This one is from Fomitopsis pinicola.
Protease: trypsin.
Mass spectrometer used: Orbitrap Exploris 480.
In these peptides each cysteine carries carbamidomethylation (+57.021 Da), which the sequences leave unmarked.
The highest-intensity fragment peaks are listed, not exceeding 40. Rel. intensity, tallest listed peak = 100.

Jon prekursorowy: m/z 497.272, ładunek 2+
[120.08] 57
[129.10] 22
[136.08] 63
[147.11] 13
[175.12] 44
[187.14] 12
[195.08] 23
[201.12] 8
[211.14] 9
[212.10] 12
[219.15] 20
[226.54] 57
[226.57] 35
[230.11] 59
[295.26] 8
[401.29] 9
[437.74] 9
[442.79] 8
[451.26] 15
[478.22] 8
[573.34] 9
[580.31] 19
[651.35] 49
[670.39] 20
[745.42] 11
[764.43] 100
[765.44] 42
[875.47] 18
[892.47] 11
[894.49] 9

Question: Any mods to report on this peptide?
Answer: No modifications to list.

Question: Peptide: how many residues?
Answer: Number of residues: 8.

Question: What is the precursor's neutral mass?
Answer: Take the m/z, subtract 1.00728, multiply what remains by 2, and you get 992.529 Da.

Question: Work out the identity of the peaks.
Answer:
y1 +R 175.12
y3 +YL 451.26
y4 +E 580.31
y5 +A 651.35
y6 +L 764.43
b2 +TQ 230.11
y7-NH3 875.47
y7-H2O 2+ 437.74
b2-H2O 212.10
immonium Y 136.08

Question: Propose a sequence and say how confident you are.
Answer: TQLAEYLR
Est. probability: 99%

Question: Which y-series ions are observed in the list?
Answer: y1, y3, y4, y5 and y6.

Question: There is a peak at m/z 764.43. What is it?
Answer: The m/z 764.43 peak is y6, meaning the last 6 residues (LAEYLR), charge 1+.

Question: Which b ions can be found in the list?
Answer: b2.